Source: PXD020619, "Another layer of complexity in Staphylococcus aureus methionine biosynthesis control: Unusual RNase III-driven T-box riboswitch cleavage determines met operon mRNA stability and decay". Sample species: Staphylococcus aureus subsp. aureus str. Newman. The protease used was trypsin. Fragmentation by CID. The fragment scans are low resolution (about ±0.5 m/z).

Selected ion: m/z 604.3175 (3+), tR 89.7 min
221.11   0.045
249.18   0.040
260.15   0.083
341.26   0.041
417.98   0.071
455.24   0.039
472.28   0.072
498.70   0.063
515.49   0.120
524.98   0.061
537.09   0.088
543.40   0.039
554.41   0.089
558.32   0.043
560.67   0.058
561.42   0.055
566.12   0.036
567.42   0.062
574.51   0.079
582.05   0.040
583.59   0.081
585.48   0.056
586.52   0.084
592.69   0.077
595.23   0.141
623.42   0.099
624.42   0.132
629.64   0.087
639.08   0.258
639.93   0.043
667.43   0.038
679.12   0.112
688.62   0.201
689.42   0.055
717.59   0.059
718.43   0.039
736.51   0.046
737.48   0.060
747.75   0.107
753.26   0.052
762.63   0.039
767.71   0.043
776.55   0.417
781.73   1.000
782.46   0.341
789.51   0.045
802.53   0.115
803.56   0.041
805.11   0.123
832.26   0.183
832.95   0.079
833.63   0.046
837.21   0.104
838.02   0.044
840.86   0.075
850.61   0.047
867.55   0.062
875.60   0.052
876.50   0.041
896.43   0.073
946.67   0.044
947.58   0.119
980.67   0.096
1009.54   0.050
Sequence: MADHVIDNLGDKLELK
Conf.: 99%
Modified residues: none | Theoretical neutral mass: 1809.9295 Da | Precursor mass error: +0.7 ppm | Matched intensity: 32% | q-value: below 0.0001 | Protein match: Dephospho-CoA kinase (coaE, P63830) | Organism: Staphylococcus aureus | Precursor neutral mass: 1809.931 Da
Matched peaks:
221.11   0.045 <unknown>
249.18   0.040 <unknown>
260.15   0.083 <y2>
341.26   0.041 <unknown>
417.98   0.071 <unknown>
455.24   0.039 <b4>
472.28   0.072 <unknown>
498.70   0.063 <unknown>
515.49   0.120 <y9++>
524.98   0.061 <unknown>
537.09   0.088 <y14+++>
543.40   0.039 <unknown>
554.41   0.089 <b5>
558.32   0.043 <unknown>
560.67   0.058 <unknown>
561.42   0.055 <unknown>
566.12   0.036 <unknown>
567.42   0.062 <unknown>
574.51   0.079 <unknown>
582.05   0.040 <unknown>
583.59   0.081 <unknown>
585.48   0.056 <unknown>
586.52   0.084 <unknown>
592.69   0.077 <unknown>
595.23   0.141 <unknown>
623.42   0.099 <unknown>
624.42   0.132 <unknown>
629.64   0.087 <y11++>
639.08   0.258 <unknown>
639.93   0.043 <unknown>
667.43   0.038 <b6>
679.12   0.112 <y12++>
688.62   0.201 <unknown>
689.42   0.055 <unknown>
717.59   0.059 <unknown>
718.43   0.039 <unknown>
736.51   0.046 <unknown>
737.48   0.060 <unknown>
747.75   0.107 <y13++>
753.26   0.052 <unknown>
762.63   0.039 <unknown>
767.71   0.043 <unknown>
776.55   0.417 <b14++>
781.73   1.000 <unknown>
782.46   0.341 <b7>
789.51   0.045 <unknown>
802.53   0.115 <y7>
803.56   0.041 <y7 M+1>
805.11   0.123 <y14++>
832.26   0.183 <unknown>
832.95   0.079 <b15++>
833.63   0.046 <unknown>
837.21   0.104 <unknown>
838.02   0.044 <unknown>
840.86   0.075 <unknown>
850.61   0.047 <unknown>
867.55   0.062 <unknown>
875.60   0.052 <unknown>
876.50   0.041 <unknown>
896.43   0.073 <b8>
946.67   0.044 <unknown>
947.58   0.119 <unknown>
980.67   0.096 <unknown>
1009.54   0.050 <b9>